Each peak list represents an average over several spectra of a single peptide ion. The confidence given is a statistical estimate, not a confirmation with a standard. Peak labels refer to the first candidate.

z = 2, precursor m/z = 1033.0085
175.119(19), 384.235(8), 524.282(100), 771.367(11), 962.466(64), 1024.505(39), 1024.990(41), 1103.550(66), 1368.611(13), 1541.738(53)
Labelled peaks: y1 +R at 175.119, y4 +YVS at 524.282, y8 at 962.466, y12 at 1368.611, b3 +NLR at 384.235, b10 at 1103.550, b14 at 1541.738, b14^2+ at 771.367, precursor-NH3^2+ at 1024.505, precursor-NH3^2+ M+1 at 1024.990
ID: NLREAIGYADSVHDYVSR
Confidence: highly likely, 90%
Mods: none
Formula: C89H137N27O30
Theoretical neutral mass: 2064.0025 Da
Protein: Bacterioferritin (bfr, P0ABD3)
Position in protein: 100-117
Species: Escherichia coli

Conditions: The sample analysed here came from Escherichia coli. Fragmentation method: HCD.